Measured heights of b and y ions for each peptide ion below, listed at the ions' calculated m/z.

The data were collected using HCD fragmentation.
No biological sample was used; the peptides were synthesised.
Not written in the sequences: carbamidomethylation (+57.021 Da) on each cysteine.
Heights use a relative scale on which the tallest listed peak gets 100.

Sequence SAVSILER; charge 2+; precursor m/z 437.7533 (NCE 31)
<pre>
159.076 : 44 b2
175.119 : 23 y1
258.145 : 9 b3
265.668 : 2 y4++
304.162 : 4 y2
345.177 : 2 b4
358.719 : 1 y6++
417.246 : 19 y3
458.261 : 1 b5
530.330 : 21 y4
617.362 : 100 y5
700.388 : 1 b7
716.430 : 44 y6
787.467 : 3 y7
</pre>

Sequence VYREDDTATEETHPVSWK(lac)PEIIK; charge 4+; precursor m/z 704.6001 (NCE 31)
<pre>
147.113 : 45 y1
187.144 : 2 y3++
210.124 : 1 b3++
260.197 : 30 y2
263.139 : 4 b2
300.192 : 16 y5++
373.281 : 13 y3
389.672 : 7 b6++
419.240 : 14 b3
440.196 : 21 b7++
469.266 : 1 y11+++
475.714 : 4 b8++
493.289 : 4 y7++
502.324 : 6 y4
536.805 : 1 y8++
548.283 : 2 b4
599.376 : 100 y5
622.660 : 4 y15+++
634.866 : 15 y10++
663.310 : 21 b5
703.396 : 7 y11++
705.805 : 2 b12++
753.919 : 5 y12++
756.706 : 4 y19+++
774.334 : 3 b13++
778.337 : 64 b6
799.492 : 11 y6
818.441 : 17 y13++
822.860 : 1 b14++
851.754 : 6 y21+++
872.395 : 11 b15++
879.384 : 48 b7
882.962 : 34 y14++
906.108 : 6 y22+++
915.911 : 10 b16++
933.486 : 66 y15++
950.421 : 49 b8
969.004 : 20 y16++
985.572 : 8 y7
1008.950 : 11 b17++
1019.528 : 1 y17++
1051.469 : 9 b9
1072.604 : 25 y8
1077.042 : 1 y18++
1134.555 : 1 y19++
1171.672 : 2 y9
1180.512 : 1 b10
1268.725 : 53 y10
1410.602 : 1 b12
1547.661 : 2 b13
</pre>

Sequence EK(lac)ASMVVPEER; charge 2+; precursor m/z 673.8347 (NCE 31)
<pre>
175.119 : 100 y1
304.162 : 24 y2
315.166 : 9 y5++
330.166 : 63 b2
401.203 : 21 b3
409.210 : 5 b7++
430.221 : 9 y7++
509.255 : 31 y9++
530.257 : 85 y4
609.313 : 9 y10++
619.276 : 3 b5
629.325 : 55 y5
718.344 : 3 b6
728.394 : 43 y6
859.434 : 29 y7
914.465 : 3 b8
946.466 : 41 y8
1017.503 : 76 y9
1172.550 : 3 b10
</pre>

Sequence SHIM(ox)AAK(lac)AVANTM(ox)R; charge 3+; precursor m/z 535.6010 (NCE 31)
<pre>
175.119 : 92 y1
212.105 : 5 y3++
225.098 : 19 b2
243.112 : 4 b4++
269.126 : 16 y4++
322.154 : 9 y2
338.182 : 23 b3
354.179 : 16 y6++
414.208 : 46 b7++
423.202 : 16 y3
449.726 : 25 b8++
485.218 : 19 b4
534.779 : 29 b10++
537.245 : 58 y4
556.255 : 37 b5
560.793 : 3 y10++
608.282 : 100 y5
627.292 : 76 b6
707.350 : 62 y6
778.388 : 39 y7
827.408 : 43 b7
898.445 : 60 b8
978.504 : 6 y8
</pre>

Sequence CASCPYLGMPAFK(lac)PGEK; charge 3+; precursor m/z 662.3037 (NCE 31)
<pre>
147.113 : 22 y1
232.075 : 3 b2
319.107 : 4 b3
430.230 : 100 y4
473.256 : 68 y8++
538.776 : 3 y9++
567.287 : 13 y10++
630.346 : 39 y5
777.414 : 24 y6
848.451 : 23 y7
945.504 : 93 y8
1076.544 : 1 y9
1133.566 : 8 y10
1137.453 : 1 b10
1506.766 : 1 y13
</pre>

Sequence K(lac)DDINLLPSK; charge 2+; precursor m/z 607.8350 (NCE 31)
<pre>
147.113 : 24 y1
234.145 : 19 y2
316.150 : 24 b2
331.198 : 100 y3
431.177 : 27 b3
444.282 : 15 y4
507.777 : 2 y9++
544.261 : 9 b4
557.366 : 9 y5
658.304 : 10 b5
671.409 : 9 y6
771.388 : 10 b6
784.493 : 2 y7
899.520 : 12 y8
981.525 : 1 b8
1014.547 : 9 y9
</pre>